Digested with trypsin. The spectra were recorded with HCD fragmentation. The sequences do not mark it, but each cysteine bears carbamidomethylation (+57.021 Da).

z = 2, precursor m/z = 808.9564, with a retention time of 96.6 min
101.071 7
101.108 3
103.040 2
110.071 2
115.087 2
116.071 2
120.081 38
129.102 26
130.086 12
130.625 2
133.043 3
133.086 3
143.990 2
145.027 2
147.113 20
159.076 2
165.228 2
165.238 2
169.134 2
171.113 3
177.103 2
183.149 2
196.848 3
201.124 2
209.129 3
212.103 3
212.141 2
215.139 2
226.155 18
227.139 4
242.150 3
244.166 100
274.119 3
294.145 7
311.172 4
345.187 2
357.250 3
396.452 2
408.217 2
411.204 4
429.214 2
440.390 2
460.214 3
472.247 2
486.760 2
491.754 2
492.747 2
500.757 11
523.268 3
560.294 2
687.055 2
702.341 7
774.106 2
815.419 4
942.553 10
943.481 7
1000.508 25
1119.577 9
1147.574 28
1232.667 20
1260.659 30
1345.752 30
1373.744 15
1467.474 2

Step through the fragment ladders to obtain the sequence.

The precursor, m/z 808.9564 with charge state 2+, has neutral mass 1615.898 Da.

y ladder, read from the C-terminal end, beginning with water plus a proton (19.018):
y1 147.113: +128.095 = K
y2 244.166: +97.053 = P
y3 357.250: +113.084 = L/I
What remains between the final y ion and the whole peptide (MH+)? 1259.66 = an unread stretch

With a proton (1.007) as the starting point, the b ladder from the N-terminus reads:
b? 345.187: +344.180 = an unread stretch
b? 460.214: +115.027 = D
b? 702.341: +242.127 = a gap that fits E + L/I, or K + N (order open)
b? 815.419: +113.078 = L/I
b? 943.481: +128.062 = Q
b? 1000.508: +57.027 = G
b? 1147.574: +147.066 = F
b? 1260.659: +113.085 = L/I
b? 1373.744: +113.085 = L/I
The whole peptide (MH+ - H2O) lies 225.15 above the last b ion, matching a gap that fits K + P (order open)

Result: <gap 344.180>D<gap 242.127>LQGFLLPK, incomplete where a mass is shown. Leu and Ile weigh the same, so both are written L.

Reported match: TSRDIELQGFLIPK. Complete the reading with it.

344.180: TSR, 344.181 by calculation
242.127: IE, 242.127 by calculation
The peptide's calculated mass is 1615.893 Da.

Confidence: 0.99
Peak annotations: imm Q at 101.07, imm K at 101.11, imm F at 120.08, y1-H2O at 129.10, y1-NH3 at 130.09, y1 at 147.11, y2-H2O at 226.16, y2-NH3 at 227.14, internal LQ at 242.15, y2 at 244.17, b3 at 345.19, y3 at 357.25, b7++ at 408.22, b4 at 460.21, b8++ at 472.25, b9-H2O++ at 491.75, b9++ at 500.76, b6 at 702.34, b7 at 815.42, b8 at 943.48, b9 at 1000.51, a10 at 1119.58, b10 at 1147.57, a11 at 1232.67, b11 at 1260.66, a12 at 1345.75, b12 at 1373.74